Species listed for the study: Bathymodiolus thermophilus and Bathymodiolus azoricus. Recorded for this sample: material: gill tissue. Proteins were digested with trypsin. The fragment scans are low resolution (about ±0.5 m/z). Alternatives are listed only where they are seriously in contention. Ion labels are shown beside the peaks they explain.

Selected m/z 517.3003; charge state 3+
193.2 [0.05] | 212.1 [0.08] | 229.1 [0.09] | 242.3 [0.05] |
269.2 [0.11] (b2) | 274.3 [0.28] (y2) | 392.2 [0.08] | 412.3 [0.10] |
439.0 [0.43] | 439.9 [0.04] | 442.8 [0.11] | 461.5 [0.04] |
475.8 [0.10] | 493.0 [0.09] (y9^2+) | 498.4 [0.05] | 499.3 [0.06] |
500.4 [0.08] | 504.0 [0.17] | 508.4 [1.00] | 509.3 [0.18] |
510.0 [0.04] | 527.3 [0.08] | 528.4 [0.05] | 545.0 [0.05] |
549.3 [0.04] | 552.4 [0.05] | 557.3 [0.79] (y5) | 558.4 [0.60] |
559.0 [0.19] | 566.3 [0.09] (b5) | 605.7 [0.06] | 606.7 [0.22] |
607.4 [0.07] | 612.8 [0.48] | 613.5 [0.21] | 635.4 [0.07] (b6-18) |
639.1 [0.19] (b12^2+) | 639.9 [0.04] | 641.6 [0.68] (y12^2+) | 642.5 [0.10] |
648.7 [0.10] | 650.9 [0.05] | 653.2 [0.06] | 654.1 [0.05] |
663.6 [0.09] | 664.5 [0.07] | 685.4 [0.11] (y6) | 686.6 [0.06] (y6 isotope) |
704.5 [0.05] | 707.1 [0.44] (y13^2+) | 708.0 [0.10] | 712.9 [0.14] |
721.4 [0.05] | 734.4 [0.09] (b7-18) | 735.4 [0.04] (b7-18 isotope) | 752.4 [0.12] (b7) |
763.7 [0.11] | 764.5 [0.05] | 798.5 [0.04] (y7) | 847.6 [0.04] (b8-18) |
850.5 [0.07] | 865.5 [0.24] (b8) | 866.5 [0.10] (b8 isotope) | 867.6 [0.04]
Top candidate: HMALLSVLKPGEVR
Conf.: firm
Competing matches: none in contention
Molecular formula: C69H120N20O18S; Monoisotopic mass: 1548.8810 Da; Intensity explained: 37%; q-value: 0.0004; Observed mass: 1548.879 Da; Residues whose order the peaks leave open: A3-L5, S6-V7, P10-E12, V13-R14